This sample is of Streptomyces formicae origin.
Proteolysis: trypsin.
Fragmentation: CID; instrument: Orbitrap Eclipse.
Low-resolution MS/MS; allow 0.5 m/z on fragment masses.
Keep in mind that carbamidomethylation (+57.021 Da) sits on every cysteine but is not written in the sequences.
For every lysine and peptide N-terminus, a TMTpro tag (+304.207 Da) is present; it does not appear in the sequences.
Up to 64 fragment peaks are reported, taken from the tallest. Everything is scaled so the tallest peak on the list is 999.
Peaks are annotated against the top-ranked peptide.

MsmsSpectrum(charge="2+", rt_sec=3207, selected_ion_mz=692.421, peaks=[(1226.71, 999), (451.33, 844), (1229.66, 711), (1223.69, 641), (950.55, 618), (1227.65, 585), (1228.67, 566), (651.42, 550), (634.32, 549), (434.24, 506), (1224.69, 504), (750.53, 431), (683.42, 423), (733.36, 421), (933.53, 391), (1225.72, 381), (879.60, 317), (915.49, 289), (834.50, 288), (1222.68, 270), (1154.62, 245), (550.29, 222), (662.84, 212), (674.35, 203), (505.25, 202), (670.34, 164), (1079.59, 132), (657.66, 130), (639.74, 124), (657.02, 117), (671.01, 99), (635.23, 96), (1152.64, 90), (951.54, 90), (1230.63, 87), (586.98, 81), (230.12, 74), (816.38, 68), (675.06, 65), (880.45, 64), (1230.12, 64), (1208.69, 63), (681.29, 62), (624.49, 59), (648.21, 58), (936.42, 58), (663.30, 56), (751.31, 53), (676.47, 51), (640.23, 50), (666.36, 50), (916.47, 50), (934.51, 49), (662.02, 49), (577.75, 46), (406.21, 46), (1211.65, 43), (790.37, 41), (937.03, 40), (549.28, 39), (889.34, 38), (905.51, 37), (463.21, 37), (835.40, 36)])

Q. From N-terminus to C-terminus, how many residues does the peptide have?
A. Residue count: 7.

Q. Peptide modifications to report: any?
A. No modifications to list.

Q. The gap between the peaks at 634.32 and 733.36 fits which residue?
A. Measured gap 99.04 versus residue mass 99.07: a match to valine (V).

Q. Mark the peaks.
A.
406.21	a1+
434.24	b1+
451.33	y1+
505.25	b2+
550.29	y2+
634.32	b3+
635.23	b3+ M+1
651.42	y3+
683.42	prec-H2O++
733.36	b4+
750.53	y4+
816.38	b5-H2O+
834.50	b5+
835.40	b5+ M+1
879.60	y5+
880.45	y5+ M+1
905.51	a6+
915.49	b6-H2O+
916.47	b6-H2O+ M+1
933.53	b6+
934.51	b6+ M+1
950.55	y6+
951.54	y6+ M+1

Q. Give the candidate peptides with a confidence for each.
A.
#1 EAEVTVK - 0.99

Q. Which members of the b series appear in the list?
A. b1, b2, b3, b4, b5 and b6.

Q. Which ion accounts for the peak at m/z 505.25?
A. It is b2+ at m/z 505.25: the first 2 residues (EA), charge 1+.

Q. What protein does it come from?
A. Trigger factor (tig, A0A291Q7S0), residues 227 to 233.

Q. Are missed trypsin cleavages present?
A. The peptide contains none.